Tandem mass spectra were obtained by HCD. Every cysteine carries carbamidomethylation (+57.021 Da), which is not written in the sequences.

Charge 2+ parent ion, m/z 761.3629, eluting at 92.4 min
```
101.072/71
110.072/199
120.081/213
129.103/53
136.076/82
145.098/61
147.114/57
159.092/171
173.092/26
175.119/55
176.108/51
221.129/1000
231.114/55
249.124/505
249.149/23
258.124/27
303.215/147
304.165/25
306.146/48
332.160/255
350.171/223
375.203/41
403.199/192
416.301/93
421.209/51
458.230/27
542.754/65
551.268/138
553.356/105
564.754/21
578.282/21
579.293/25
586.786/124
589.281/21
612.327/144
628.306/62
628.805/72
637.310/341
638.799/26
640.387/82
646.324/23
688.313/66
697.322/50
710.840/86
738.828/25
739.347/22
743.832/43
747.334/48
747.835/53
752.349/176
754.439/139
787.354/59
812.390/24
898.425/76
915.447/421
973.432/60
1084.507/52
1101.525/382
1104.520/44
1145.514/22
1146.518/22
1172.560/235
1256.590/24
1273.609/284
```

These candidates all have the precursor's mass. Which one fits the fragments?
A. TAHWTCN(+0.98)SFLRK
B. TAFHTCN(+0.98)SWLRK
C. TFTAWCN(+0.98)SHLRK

Chosen: C (TFTAWCN(+0.98)SHLRK).

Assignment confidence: 99%
Fragment annotation: imm H 110.072; imm F 120.081; y1-H2O 129.103; int TA-CO 145.098; y1 147.114; imm W 159.092; int TA 173.092; a2 221.129; b2-H2O 231.114; b2 249.124; int AW 258.124; y2 303.215; b3-H2O 332.160; b3 350.171; b4-H2O 403.199; y3 416.301; b4 421.209; y7++ 458.230; y8-NH3++ 542.754; y8++ 551.268; y4 553.356; y9-NH3++ 578.282; y9++ 586.786; b5-H2O 589.281; y10-H2O++ 628.306; y10-NH3++ 628.805; y10++ 637.310; y5 640.387; b11++ 688.313; y11++ 710.840; y7-NH3 898.425; y7 915.447; y8-NH3 1084.507; y8 1101.525; y9 1172.560; y10-NH3 1256.590; y10 1273.609